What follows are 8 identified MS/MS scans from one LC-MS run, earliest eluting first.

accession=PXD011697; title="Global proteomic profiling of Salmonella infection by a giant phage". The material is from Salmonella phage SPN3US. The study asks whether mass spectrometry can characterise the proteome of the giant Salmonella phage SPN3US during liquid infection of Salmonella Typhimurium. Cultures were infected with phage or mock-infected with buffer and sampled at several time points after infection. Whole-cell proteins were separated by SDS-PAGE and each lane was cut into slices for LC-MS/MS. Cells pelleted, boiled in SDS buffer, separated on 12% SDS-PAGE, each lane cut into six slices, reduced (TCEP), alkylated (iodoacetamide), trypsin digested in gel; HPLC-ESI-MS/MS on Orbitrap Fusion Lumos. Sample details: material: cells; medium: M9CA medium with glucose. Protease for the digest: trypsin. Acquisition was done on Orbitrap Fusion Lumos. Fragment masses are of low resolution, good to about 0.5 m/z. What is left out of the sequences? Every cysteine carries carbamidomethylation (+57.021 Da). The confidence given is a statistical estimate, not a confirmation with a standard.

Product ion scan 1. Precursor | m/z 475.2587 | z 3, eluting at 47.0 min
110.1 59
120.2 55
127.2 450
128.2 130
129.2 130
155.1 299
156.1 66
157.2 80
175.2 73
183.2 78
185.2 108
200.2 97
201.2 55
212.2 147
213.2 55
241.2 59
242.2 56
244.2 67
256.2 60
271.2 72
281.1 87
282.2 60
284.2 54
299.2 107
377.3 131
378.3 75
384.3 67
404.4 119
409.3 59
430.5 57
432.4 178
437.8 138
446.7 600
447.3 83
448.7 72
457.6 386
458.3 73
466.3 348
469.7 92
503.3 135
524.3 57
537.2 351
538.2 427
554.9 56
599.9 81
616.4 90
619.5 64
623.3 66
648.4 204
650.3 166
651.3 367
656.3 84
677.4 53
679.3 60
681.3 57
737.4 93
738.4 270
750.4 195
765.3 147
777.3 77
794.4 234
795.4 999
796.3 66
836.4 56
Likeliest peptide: KPWMQHLVQTR (good)
Modifications: none
Theoretical neutral mass: 1422.7554 Da
Protein match: Uncharacterized protein (SPN3US_0165, G5DEQ8)
Observed mass: 1422.754 Da
Fragment matches: 110.1 is H immonium, 175.2 is y1, 377.3 is y6^2, 384.3 is a3, 404.4 is y3, 503.3 is y4, 599.9 is y9^2, 616.4 is y5, 648.4 is y10^2

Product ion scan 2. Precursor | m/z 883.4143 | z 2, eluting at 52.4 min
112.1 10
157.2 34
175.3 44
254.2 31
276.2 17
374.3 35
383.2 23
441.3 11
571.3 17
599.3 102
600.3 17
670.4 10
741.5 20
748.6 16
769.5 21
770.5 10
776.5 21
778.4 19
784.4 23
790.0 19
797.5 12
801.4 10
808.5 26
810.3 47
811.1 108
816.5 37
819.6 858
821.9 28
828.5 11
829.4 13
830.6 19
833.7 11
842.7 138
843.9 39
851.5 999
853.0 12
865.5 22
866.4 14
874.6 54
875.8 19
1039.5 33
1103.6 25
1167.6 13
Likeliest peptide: RPETDAVSM(ox)LM(ox)EQAR (good)
Modifications: oxidation on M9 and oxidation on M11
Theoretical neutral mass: 1764.8135 Da
Observed mass: 1764.814 Da
Fragment matches: 157.2 is y1-H2O, 175.3 is y1, 254.2 is b2, 374.3 is y3, 383.2 is b3, 599.3 is b5, 600.3 is b5+i, 670.4 is b6, 769.5 is b7, 770.5 is b7+i, 874.6 is prec-H2O^2

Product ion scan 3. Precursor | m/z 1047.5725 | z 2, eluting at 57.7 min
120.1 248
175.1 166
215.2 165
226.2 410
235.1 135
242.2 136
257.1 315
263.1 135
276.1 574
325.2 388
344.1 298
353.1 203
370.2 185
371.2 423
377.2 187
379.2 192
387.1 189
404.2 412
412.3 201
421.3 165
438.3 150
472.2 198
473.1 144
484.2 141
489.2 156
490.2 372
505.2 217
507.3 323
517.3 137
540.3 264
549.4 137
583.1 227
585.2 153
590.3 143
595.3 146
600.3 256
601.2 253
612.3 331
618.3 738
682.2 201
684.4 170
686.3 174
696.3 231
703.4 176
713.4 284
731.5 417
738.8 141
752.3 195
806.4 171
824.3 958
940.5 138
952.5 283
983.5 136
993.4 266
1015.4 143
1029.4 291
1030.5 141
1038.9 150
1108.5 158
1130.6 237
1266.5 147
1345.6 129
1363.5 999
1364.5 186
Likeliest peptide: LTFQQLPGTGVKPDQLHSK (firm)
Modifications: none
Theoretical neutral mass: 2093.1269 Da
Observed mass: 2093.130 Da
Fragment matches: 120.1 is F immonium, 215.2 is b2, 344.1 is b3-H2O, 353.1 is y3-H2O, 371.2 is y3, 472.2 is b4-H2O, 484.2 is y4, 490.2 is b4, 590.3 is a5, 595.3 is y5-NH3, 600.3 is b5-H2O, 612.3 is y5, 618.3 is b5, 682.2 is y13^2, 703.4 is a6, 713.4 is b6-H2O, 731.5 is b6, 824.3 is y7, 940.5 is y17^2, 952.5 is y8, 1108.5 is y10, 1266.5 is y12, 1363.5 is y13, 1364.5 is y13+i

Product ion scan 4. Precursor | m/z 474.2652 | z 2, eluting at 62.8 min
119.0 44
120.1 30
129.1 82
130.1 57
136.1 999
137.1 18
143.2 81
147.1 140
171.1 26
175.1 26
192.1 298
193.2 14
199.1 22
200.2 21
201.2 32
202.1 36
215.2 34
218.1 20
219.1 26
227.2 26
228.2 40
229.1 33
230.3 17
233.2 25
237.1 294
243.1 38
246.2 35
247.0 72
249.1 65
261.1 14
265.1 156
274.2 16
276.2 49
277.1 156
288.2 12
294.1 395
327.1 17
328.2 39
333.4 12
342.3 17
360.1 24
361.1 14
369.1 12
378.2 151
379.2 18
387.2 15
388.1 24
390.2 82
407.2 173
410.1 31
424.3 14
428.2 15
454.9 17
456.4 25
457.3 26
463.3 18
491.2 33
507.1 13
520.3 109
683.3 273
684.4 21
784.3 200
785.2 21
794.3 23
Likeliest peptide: YTYLIFK (firm)
Modifications: none
Theoretical neutral mass: 946.5164 Da
Protein match: SH3 fold domain-containing protein (SPN3US_0017, G5DEB0)
Observed mass: 946.516 Da
Fragment matches: 129.1 is y1-H2O, 147.1 is y1, 237.1 is a2, 247.0 is b2-H2O, 265.1 is b2, 276.2 is y2-H2O, 277.1 is y2-NH3, 294.1 is y2, 390.2 is y3-NH3, 407.2 is y3, 410.1 is b3-H2O, 520.3 is y4, 683.3 is y5, 684.4 is y5+i, 784.3 is y6, 785.2 is y6+i

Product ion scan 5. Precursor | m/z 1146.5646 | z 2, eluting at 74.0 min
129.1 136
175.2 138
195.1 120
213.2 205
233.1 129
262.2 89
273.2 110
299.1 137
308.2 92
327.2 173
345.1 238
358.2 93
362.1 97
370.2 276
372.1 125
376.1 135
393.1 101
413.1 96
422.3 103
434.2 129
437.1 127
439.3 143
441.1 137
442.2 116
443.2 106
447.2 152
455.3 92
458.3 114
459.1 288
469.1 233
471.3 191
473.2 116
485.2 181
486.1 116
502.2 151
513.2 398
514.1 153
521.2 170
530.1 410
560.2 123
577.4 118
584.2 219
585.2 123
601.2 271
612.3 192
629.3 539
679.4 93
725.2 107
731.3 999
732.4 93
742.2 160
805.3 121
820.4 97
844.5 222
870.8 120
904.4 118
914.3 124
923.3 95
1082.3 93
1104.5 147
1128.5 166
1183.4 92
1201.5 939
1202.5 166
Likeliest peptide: CPSNAVIYADPPYIPLSDTAK (firm)
Modifications: only the fixed ones
Theoretical neutral mass: 2291.1144 Da
Protein match: site-specific DNA-methyltransferase (adenine-specific) (SPN3US_0105, G5DEJ8)
Observed mass: 2291.115 Da
Fragment matches: 129.1 is y1-H2O, 327.2 is b3-H2O, 345.1 is b3, 434.2 is y4, 441.1 is b4-H2O, 459.1 is b4, 502.2 is a5, 513.2 is b5-NH3, 514.1 is b5-NH3+i, 521.2 is y5, 530.1 is b5, 601.2 is a6 or y11^2, 612.3 is b6-NH3, 629.3 is b6, 725.2 is b7-NH3, 731.3 is y7, 732.4 is y7+i, 742.2 is b7, 844.5 is y8, 1104.5 is y10, 1201.5 is y11, 1202.5 is y11+i

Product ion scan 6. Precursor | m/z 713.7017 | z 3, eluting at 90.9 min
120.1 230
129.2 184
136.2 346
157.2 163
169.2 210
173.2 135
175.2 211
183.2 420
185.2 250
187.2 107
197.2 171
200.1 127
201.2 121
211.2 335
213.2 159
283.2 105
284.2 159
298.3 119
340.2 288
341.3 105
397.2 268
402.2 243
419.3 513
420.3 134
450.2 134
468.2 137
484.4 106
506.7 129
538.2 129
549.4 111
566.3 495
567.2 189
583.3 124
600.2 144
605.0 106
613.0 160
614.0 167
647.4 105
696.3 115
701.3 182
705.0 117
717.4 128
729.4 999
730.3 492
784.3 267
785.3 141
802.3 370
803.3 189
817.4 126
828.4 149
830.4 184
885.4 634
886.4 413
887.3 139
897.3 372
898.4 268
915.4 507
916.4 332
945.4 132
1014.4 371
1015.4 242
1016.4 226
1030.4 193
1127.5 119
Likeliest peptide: AISEHYTIPLEGVYFPFR (firm)
Modifications: none
Theoretical neutral mass: 2138.0837 Da
Protein match: Uncharacterized protein (SPN3US_0069, G5DEG2)
Observed mass: 2138.083 Da
Fragment matches: 120.1 is F immonium, 136.2 is Y immonium, 157.2 is a2 or y1-H2O, 175.2 is y1, 185.2 is b2, 419.3 is y3, 420.3 is y3+i, 506.7 is b9^2, 538.2 is b5, 566.3 is y4, 567.2 is y4+i, 613.0 is y10^2, 647.4 is b12-H2O^2, 701.3 is b6, 729.4 is y5, 730.3 is y5+i, 784.3 is b7-H2O, 785.3 is b7-H2O+i, 802.3 is b7, 803.3 is b7+i, 828.4 is y6, 885.4 is y7, 886.4 is y7+i, 897.3 is b8-H2O, 898.4 is b8-H2O+i, 915.4 is b8, 916.4 is b8+i, 1014.4 is y8, 1015.4 is y8+i, 1127.5 is y9

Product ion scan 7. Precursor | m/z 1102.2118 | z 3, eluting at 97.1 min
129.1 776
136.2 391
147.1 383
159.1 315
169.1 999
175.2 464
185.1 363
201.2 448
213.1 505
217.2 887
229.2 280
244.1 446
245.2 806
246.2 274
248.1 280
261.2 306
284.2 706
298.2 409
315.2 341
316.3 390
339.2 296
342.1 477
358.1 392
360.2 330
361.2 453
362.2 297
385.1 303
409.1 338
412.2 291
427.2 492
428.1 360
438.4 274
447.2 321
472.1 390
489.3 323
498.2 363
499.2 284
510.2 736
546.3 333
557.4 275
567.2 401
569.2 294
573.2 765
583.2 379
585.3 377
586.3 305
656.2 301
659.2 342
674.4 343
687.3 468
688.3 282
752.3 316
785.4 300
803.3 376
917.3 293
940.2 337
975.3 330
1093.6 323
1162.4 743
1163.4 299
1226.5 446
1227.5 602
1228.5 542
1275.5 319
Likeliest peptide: LMAENGNWLVEVKPWYVIGSTDDNPDITK (good)
Modifications: none
Theoretical neutral mass: 3303.6122 Da
Observed mass: 3303.614 Da
Fragment matches: 136.2 is Y immonium, 147.1 is y1, 159.1 is W immonium, 217.2 is a2, 245.2 is b2, 248.1 is y2, 361.2 is y3, 573.2 is y5, 687.3 is y6, 917.3 is y8, 975.3 is y17^2, 1162.4 is y11, 1163.4 is y11+i, 1275.5 is y12

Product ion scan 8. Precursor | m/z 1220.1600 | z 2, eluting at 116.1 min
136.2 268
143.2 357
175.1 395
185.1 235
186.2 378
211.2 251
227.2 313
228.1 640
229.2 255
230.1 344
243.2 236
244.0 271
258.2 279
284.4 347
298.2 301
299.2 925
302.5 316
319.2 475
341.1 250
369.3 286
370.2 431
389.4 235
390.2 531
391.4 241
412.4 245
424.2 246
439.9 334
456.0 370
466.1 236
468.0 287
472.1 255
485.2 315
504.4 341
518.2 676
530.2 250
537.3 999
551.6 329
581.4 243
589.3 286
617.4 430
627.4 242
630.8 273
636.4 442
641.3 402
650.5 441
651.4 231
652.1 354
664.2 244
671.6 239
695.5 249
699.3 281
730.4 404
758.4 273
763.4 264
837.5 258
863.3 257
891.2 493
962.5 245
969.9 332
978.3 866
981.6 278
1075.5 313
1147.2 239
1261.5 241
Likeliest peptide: INAVSPGNNALQNALAQLLFASGR (firm)
Modifications: none
Theoretical neutral mass: 2438.3030 Da
Observed mass: 2438.305 Da
Fragment matches: 175.1 is y1, 211.2 is b2-NH3, 228.1 is b2, 299.2 is b3, 319.2 is y3, 370.2 is a4, 390.2 is y4, 485.2 is b5, 537.3 is y5, 630.8 is y12^2, 650.5 is y6, 651.4 is y6+i, 763.4 is y7, 962.5 is y9, 978.3 is y19^2